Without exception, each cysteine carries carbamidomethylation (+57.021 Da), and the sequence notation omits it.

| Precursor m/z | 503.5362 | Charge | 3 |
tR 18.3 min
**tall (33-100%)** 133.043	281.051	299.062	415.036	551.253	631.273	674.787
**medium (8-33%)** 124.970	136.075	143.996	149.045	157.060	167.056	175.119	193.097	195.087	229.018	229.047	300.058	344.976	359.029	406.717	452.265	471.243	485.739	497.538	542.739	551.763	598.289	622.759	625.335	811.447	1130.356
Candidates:
* CSCCEMNVHRR | 99%
Modifications: only the fixed ones
Molecular formula: C55H93N23O19S4
Calculated mass: 1507.5901 Da
Matched intensity: 39%
Bond coverage: 6 of 10
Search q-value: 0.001
Protein match: Protein kinase C gamma type (PRKCG, P05129)
Organism: Homo sapiens
Residues whose order the peaks leave open: M6-R10
Fragment ions: 631.273 -> y9++; 551.253 -> y8++; 674.787 -> y10++; 133.043 -> a1; 471.243 -> y7++; 175.119 -> y1; 622.759 -> y9-NH3++; 406.717 -> y6++; 497.538 -> precursor-H2O+++; 542.739 -> y8-NH3++

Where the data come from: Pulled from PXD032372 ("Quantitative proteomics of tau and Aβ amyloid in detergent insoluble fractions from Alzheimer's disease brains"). Derived from Homo sapiens. Conditions of this sample: material: frontal cortex; clinical group: Alzheimer's disease. The peptides come from proteins digested with trypsin. The spectra come from Orbitrap Eclipse, and fragmentation was by HCD.